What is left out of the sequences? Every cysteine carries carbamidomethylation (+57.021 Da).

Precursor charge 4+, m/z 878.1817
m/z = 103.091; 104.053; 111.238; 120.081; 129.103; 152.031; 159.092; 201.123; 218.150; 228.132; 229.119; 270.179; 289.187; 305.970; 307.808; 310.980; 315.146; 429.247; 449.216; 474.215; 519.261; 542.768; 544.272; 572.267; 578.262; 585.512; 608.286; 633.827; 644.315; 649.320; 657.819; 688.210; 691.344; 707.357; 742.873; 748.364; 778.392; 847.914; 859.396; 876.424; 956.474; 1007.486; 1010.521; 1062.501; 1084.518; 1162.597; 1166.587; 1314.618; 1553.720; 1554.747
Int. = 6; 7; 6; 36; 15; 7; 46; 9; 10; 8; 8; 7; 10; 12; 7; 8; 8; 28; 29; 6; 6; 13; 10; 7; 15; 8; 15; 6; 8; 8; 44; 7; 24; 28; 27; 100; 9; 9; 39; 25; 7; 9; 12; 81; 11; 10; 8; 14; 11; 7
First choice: DKDGKSPLDGAMVVAASSVQGFSTVWQGLECAAK (confident)
Molecular formula: C151H241N41O51S2; Mass error: +0.3 ppm; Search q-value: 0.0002; From protein: Spartin (SPART, Q8N0X7); Protein positions: 528-561; Neutral mass: 3508.698 Da; Order not shown by the fragments: D1-K5, S6-D9, G10-A11, S17-G21, F22-V25, A33-K34
Fragment assignments:
748.364  y7+
1062.501  y9+
159.092  immonium W
657.819  b13++
859.396  y8-NH3+
120.081  immonium F
449.216  y4+
429.247  int KDGK
707.357  b14++
742.873  b15++
876.424  y8+
691.344  y6+
578.262  y5+
129.103  y1-H2O+
608.286  b12++
542.768  b11++
1084.518  b11+
289.187  y3+
544.272  b5+
218.150  y2+
778.392  b16++
1007.486  b21++
201.123  y2-NH3+
315.146  int WQ
228.132  int VQ
229.119  int LD
956.474  b9+
270.179  int VVA
104.053  immonium M
519.261  b16+++

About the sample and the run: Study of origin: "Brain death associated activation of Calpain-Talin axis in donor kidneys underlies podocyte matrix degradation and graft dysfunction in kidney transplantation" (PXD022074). The sample was taken from Homo sapiens. Recorded for this sample: run type: fraction series; material: kidney cortex biopsy, pooled; fraction: gel slice 09. The proteins were cleaved with trypsin. MS used: Q Exactive HF.